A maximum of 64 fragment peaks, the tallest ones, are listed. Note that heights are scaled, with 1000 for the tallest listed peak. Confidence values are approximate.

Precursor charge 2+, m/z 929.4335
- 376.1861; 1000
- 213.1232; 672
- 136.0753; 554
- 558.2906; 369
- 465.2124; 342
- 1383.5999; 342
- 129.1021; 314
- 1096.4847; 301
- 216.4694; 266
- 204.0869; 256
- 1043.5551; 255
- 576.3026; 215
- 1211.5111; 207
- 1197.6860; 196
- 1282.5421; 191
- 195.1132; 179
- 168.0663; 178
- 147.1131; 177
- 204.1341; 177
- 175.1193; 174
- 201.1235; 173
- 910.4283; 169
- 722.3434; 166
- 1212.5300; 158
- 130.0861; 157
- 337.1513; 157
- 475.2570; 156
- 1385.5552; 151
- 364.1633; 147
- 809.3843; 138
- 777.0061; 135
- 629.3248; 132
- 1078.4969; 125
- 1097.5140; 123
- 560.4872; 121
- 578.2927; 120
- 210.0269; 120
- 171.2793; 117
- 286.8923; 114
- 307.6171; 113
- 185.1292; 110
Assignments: 147.1131: y1 | 204.1341: y2 | 364.1633: y3 | 465.2124: y4 | 578.2927: y5 | 722.3434: y7 | 809.3843: y8 | 910.4283: y9 | 1096.4847: y11 | 1211.5111: y12 | 1282.5421: y13 | 1383.5999: y14 | 213.1232: b2 | 376.1861: b3 | 475.2570: b4 | 576.3026: b5 | 129.1021: y1-H2O | 130.0861: y1-NH3 | 1078.4969: y11-H2O | 195.1132: b2-H2O | 558.2906: b5-H2O | 629.3248: b6-H2O | 185.1292: a2 | 201.1235: VT internal | 136.0753: imm. Y
Peptide: [Acetyl]-LGYVTADGETSGSITC[Carbamidomethyl]GK, fairly confident, 85%
Mods: acetylation on the N-terminus and carbamidomethylation on C16; Monoisotopic mass: 1856.8462 Da; Precursor mass error: +3.4 ppm; Cleavages seen: 14 of 17; Source protein: Complement factor H (CFH, P08603); Residues: 479-496; Organism: Homo sapiens; Neutral mass: 1856.852 Da; Residues whose order the peaks leave open: L1-G2, G8-E9, G12-S13

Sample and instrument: Biological source: Homo sapiens. Sample conditions: material: wound fluid; clinical group: fingertip amputation wound; treatment: silicone finger cap. The proteins had been digested by trypsin. Data were collected on Q Exactive HF.